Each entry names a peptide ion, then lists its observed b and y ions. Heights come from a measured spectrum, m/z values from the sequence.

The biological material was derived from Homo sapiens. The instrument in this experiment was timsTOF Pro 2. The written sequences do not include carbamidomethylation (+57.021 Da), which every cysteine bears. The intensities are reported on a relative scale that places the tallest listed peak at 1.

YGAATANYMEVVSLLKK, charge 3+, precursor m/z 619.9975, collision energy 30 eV
221.092 : 0.423 b(2), 275.208 : 0.308 y(2), 292.129 : 0.474 b(3), 388.292 : 0.526 y(3), 464.214 : 0.359 b(5), 501.376 : 0.551 y(4), 535.251 : 0.141 b(6), 588.408 : 0.539 y(5), 662.371 : 0.603 y(11)++, 687.476 : 0.282 y(6)
697.889 : 1.000 y(12)++, 748.413 : 0.372 y(13)++, 783.932 : 0.961 y(14)++, 786.545 : 0.359 y(7), 812.357 : 0.269 b(8), 819.450 : 0.692 y(15)++, 847.961 : 0.628 y(16)++, 915.587 : 0.615 y(8), 1046.628 : 0.513 y(9), 1072.440 : 0.128 b(10)
1171.509 : 0.641 b(11), 1209.691 : 0.744 y(10), 1323.734 : 0.385 y(11), 1495.819 : 0.154 y(13)

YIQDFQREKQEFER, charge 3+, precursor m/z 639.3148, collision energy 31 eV
451.230 : 0.250 y(3), 580.273 : 0.294 y(4), 698.852 : 0.325 y(10)++, 708.331 : 0.281 y(5), 756.365 : 0.188 y(11)++, 820.395 : 1.000 y(12)++, 876.937 : 0.288 y(13)++, 951.468 : 0.213 b(7)

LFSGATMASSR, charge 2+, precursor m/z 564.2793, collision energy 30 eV
349.183 : 0.157 y(3), 420.220 : 0.353 y(4), 551.261 : 0.373 y(5), 577.298 : 0.294 b(6), 652.308 : 0.235 y(6), 708.339 : 0.065 b(7), 723.345 : 0.392 y(7), 780.367 : 0.301 y(8), 867.399 : 1.000 y(9)

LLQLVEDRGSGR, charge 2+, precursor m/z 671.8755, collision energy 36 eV
227.175 : 0.066 b(2), 319.172 : 0.141 y(3), 355.234 : 1.000 b(3), 376.194 : 0.334 y(4), 468.318 : 0.395 b(4), 532.295 : 0.610 y(5), 567.386 : 0.124 b(5), 647.322 : 0.251 y(6), 696.429 : 0.133 b(6), 776.365 : 0.166 y(7)
811.456 : 0.149 b(7), 875.433 : 0.191 y(8), 967.557 : 0.036 b(8), 988.517 : 0.155 y(9), 1024.579 : 0.066 b(9), 1116.576 : 0.144 y(10), 1168.632 : 0.083 b(11), 1229.660 : 0.099 y(11)

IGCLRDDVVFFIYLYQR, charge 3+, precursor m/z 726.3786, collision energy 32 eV
371.698 : 0.088 y(5)++, 415.695 : 0.368 b(7)++, 465.229 : 0.114 b(8)++, 466.241 : 0.535 y(3), 514.763 : 0.184 b(9)++, 575.308 : 0.254 y(8)++, 579.325 : 0.386 y(4), 588.298 : 0.833 b(10)++, 661.832 : 0.290 b(11)++, 742.388 : 1.000 y(5)
855.472 : 0.246 y(6), 929.451 : 0.404 b(8), 1002.541 : 0.254 y(7), 1028.519 : 0.088 b(9), 1032.522 : 0.114 y(16)++, 1149.609 : 0.096 y(8), 1175.588 : 0.202 b(10), 1322.656 : 0.096 b(11)

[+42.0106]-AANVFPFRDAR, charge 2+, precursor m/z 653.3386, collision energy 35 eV
246.156 : 0.729 y(2), 299.135 : 0.286 b(3), 361.183 : 0.105 y(3), 398.203 : 0.414 b(4), 545.272 : 0.406 b(5), 642.325 : 0.511 b(6), 761.405 : 0.474 y(6), 908.474 : 0.353 y(7), 945.494 : 0.090 b(8), 1060.521 : 1.000 b(9)
1131.558 : 0.098 b(10)

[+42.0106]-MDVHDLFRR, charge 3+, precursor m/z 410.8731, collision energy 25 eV
296.190 : 0.478 y(4)++, 353.703 : 0.375 y(5)++, 422.233 : 0.206 y(6)++, 471.767 : 1.000 y(7)++, 478.288 : 0.287 y(3), 529.281 : 0.456 y(8)++, 591.373 : 0.360 y(4), 640.240 : 0.177 b(5), 706.399 : 0.294 y(5)

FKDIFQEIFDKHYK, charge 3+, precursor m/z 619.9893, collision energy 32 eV
310.176 : 0.868 y(2), 390.208 : 0.566 b(6)++, 419.216 : 0.642 y(6)++, 447.235 : 0.868 y(3), 504.282 : 0.434 b(4), 575.330 : 0.490 y(4), 651.350 : 0.189 b(5), 677.843 : 0.528 y(10)++, 690.357 : 0.773 y(5), 791.899 : 1.000 y(12)++
837.425 : 0.189 y(6), 856.428 : 0.189 b(13)++, 908.451 : 0.623 b(7), 950.509 : 0.906 y(7), 1079.552 : 0.924 y(8), 1207.611 : 0.679 y(9), 1354.679 : 0.490 y(10)

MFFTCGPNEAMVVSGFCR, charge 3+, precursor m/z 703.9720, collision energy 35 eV
279.116 : 0.385 b(2), 335.150 : 0.359 y(2), 426.185 : 0.282 b(3), 482.218 : 0.205 y(3), 527.232 : 0.085 b(4), 539.240 : 0.872 y(4), 626.271 : 1.000 y(5), 687.263 : 0.171 b(5), 725.340 : 0.727 y(6), 744.284 : 0.111 b(6)
824.408 : 0.205 y(7), 955.449 : 0.222 y(8), 1026.486 : 0.564 y(9), 1084.423 : 0.316 b(9), 1155.460 : 0.085 b(10), 1286.500 : 0.188 b(11), 1385.569 : 0.248 b(12)